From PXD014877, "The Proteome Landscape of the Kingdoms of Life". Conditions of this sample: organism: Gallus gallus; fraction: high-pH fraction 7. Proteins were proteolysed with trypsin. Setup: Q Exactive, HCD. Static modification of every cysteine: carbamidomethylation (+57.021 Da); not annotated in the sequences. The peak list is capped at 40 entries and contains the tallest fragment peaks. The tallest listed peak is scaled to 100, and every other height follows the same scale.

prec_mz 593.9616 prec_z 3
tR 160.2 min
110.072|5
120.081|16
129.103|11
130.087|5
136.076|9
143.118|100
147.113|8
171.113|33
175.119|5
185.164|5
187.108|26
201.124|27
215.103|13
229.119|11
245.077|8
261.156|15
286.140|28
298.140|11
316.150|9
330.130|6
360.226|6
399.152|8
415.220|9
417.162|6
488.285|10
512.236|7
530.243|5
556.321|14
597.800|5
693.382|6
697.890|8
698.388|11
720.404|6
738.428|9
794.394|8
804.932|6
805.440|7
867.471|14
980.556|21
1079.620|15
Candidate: DLDELIDCLHPQGVR, strong, 90%
Modified residues: only the fixed ones
Error: +0.5 ppm
Explained intensity: 14%
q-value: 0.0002
Protein: Tyrosine-protein kinase BAZ1B (BAZ1B, A0A8V1AMK9)
Position in protein: 998-1012
Taxon: Gallus gallus
Annotation: 175.12 -> y1; 556.32 -> y5; 693.38 -> y6; 229.12 -> b2; 201.12 -> a2; 316.15 -> a3; 110.07 -> Imm-H
Likely interfering peptide: GLDVDSLVIEHIQVNK [z=3] - 147.11 -> y1; 171.11 -> b2; 261.16 -> y2; 286.14 -> b3; 360.23 -> y3; 488.29 -> y4; 738.43 -> y6; 867.47 -> y7; 980.56 -> y8; 1079.62 -> y9